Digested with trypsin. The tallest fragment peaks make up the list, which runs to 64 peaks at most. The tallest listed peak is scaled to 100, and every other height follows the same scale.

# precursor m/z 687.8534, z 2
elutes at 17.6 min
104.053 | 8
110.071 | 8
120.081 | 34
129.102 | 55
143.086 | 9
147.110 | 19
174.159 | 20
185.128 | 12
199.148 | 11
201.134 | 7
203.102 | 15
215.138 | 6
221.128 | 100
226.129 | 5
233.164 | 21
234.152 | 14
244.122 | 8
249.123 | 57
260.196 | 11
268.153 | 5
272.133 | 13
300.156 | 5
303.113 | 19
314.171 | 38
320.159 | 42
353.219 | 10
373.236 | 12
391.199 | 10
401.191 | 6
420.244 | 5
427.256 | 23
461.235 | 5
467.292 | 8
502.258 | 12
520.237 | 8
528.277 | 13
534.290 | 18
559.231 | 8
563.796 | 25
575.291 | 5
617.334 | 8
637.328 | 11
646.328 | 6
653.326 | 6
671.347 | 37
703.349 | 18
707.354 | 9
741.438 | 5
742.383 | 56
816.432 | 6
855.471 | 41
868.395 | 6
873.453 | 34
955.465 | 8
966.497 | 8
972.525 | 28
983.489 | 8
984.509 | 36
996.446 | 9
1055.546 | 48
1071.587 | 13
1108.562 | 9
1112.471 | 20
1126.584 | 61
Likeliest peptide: TFAAEIAHNVSSK (0.99)
Formula: C60H95N17O20
Calculated mass: 1373.6939 Da
Precursor error: -1.2 ppm
Share of listed intensity explained: 63%
Bonds covered: 10 of 12
Precursor neutral mass: 1373.692 Da
Assigned peaks: 221.128 is a2 | 1126.584 is y11 | 249.123 is b2 | 742.383 is y7 | 129.102 is y1-18 | 1055.546 is y10 | 320.159 is b3 | 855.471 is y8 | 314.171 is internal AEI | 671.347 is y6 | 984.509 is y9 | 120.081 is immonium F | 563.796 is y11^2+ | 147.110 is y1 | 534.290 is y5 | 528.277 is y10^2+ | 185.128 is internal IA | 637.328 is y12^2+ | 391.199 is b4 | 1108.562 is y11-18 | 110.071 is immonium H | 520.237 is b5 | 955.465 is b9 | 966.497 is y9-18 | 420.244 is y4